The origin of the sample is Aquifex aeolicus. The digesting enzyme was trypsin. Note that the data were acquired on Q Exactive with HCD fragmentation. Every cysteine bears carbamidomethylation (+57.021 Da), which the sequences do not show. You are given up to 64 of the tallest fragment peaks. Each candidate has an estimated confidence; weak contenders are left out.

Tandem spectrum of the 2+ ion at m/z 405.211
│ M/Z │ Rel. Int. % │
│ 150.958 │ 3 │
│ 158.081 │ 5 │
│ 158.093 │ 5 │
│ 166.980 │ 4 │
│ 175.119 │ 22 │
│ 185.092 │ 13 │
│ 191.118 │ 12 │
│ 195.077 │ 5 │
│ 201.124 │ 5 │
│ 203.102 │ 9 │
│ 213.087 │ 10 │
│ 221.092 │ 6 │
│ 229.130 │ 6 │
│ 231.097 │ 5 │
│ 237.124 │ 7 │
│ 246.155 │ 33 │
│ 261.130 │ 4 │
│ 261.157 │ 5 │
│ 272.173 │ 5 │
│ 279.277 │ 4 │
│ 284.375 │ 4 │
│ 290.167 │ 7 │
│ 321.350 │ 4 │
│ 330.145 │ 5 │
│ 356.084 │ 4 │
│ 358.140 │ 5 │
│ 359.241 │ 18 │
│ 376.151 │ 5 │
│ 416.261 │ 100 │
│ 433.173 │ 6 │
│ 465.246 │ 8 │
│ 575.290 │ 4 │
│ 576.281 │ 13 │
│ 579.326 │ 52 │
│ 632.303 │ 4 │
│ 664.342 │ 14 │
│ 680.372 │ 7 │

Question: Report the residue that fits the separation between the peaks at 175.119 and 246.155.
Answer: Here the gap is 71.036, a match for alanine (A) with its residue mass of 71.037.

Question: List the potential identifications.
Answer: ETYGLAR
P(correct): 99%

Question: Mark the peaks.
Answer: [(158.093, "y(1)-17"), (175.119, "y(1)"), (203.102, "a(2)"), (213.087, "b(2)-18"), (221.092, "int. YG"), (229.130, "y(2)-17"), (231.097, "b(2)"), (246.155, "y(2)"), (290.167, "y(5)^2+"), (359.241, "y(3)"), (376.151, "b(3)-18"), (416.261, "y(4)"), (433.173, "b(4)-18"), (579.326, "y(5)"), (680.372, "y(6)")]

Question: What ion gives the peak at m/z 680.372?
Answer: m/z 680.372 is due to y(6), that is, the last 6 residues (TYGLAR), charge 1+.

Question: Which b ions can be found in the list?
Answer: b2.

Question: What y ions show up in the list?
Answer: y1, y2, y3, y4, y5 and y6.

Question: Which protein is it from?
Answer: 3-hydroxyisobutyrate dehydrogenase (hibD, O66454), residues 263 to 269.